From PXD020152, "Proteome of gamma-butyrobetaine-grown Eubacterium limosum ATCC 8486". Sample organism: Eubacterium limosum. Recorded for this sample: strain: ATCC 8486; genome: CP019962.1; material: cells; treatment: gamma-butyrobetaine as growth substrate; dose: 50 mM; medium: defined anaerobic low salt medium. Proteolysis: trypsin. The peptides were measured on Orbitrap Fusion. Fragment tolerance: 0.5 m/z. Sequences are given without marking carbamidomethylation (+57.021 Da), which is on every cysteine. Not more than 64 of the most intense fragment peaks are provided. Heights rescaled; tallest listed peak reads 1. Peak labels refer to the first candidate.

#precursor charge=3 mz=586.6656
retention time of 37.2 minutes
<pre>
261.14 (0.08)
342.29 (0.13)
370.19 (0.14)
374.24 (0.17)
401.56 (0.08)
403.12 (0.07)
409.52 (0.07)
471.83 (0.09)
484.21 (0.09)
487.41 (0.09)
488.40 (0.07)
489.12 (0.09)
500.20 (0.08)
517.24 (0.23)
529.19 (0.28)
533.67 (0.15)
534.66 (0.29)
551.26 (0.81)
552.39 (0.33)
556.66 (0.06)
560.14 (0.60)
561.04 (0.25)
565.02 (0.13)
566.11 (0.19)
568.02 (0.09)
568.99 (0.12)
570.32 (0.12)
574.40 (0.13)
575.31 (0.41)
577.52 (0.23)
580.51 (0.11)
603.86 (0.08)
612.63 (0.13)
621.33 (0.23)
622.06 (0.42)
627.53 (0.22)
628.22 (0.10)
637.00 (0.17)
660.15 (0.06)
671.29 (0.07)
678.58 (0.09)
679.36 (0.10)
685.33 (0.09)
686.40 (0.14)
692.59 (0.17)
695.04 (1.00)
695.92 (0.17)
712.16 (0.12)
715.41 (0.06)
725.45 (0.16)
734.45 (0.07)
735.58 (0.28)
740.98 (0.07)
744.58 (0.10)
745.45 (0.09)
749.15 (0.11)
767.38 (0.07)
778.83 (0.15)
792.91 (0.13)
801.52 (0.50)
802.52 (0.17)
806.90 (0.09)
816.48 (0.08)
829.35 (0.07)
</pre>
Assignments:
- 261.14: y2
- 374.24: y3
- 487.41: y4
- 816.48: y7
- 621.33: y11++
- 695.04: y12++
- 744.58: y13++
- 801.52: y14++
- 370.19: b4
- 517.24: b5
- 829.35: b8
- 471.83: b9++
- 500.20: b5-NH3
Ranking:
- GVNVFPSQIETVLLNK: 99%
PTMs: none; Molecular formula: C80H132N20O24; Calculated mass: 1756.9723 Da; Error: +1.5 ppm; Intensity explained: 25%; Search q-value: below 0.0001; Residues whose order the peaks leave open: G1-V2, P6-Q8, E10-V12, N15-K16